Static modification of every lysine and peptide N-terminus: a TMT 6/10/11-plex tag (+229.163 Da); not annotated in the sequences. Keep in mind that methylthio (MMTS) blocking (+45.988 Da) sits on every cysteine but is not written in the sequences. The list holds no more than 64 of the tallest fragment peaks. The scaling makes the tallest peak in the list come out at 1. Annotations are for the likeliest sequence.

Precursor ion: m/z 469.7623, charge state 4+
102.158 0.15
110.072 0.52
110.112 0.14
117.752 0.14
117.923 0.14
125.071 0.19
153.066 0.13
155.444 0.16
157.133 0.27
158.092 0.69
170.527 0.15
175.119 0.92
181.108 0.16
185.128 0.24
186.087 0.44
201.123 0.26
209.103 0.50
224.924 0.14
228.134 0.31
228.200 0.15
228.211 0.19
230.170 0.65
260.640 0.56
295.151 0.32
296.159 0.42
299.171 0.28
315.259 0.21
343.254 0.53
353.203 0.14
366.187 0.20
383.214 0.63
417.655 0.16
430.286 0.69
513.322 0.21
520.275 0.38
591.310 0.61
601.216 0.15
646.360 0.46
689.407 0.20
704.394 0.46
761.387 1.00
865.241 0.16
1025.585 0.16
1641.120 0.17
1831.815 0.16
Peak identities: {"175.119": "y1", "383.214": "y3", "520.275": "y4", "260.640": "y4 2+", "591.310": "y5", "296.159": "y5 2+", "704.394": "y6", "343.254": "b1", "430.286": "b2", "646.360": "b4", "761.387": "b5", "158.092": "y1-NH3", "295.151": "y2-NH3", "366.187": "y3-NH3", "513.322": "b3-H2O", "315.259": "a1", "157.133": "internal-AL-CO", "181.108": "internal-AH-CO", "185.128": "internal-AL", "186.087": "internal-NA", "209.103": "internal-AH", "228.134": "internal-LN", "299.171": "internal-LNA", "110.072": "Imm-H", "230.170": "whole tag"}
Rank 1: LSTDDLNALIAHAHR
Match confidence: very strong
Formula: C78[13C]4H135N24[15N]O25
Error: +1.9 ppm
Precursor neutral mass: 1875.020 Da
Order not shown by the fragments: T3-D4, L6-L9, A13-H14

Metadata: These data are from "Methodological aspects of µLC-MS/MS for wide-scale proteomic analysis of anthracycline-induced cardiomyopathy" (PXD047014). Taxon: Oryctolagus cuniculus. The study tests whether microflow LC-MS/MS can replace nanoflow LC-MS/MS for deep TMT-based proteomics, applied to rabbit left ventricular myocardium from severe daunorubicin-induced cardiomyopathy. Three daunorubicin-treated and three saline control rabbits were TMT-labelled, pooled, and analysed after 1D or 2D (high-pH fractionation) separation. Recorded for this sample: strain: New Zealand White; material: left ventricular myocardium; tmt channels: daunorubicin-treated and saline control, 3 animals each. The digestion used trypsin. Tandem mass spectra were obtained on Q Exactive by means of HCD fragmentation.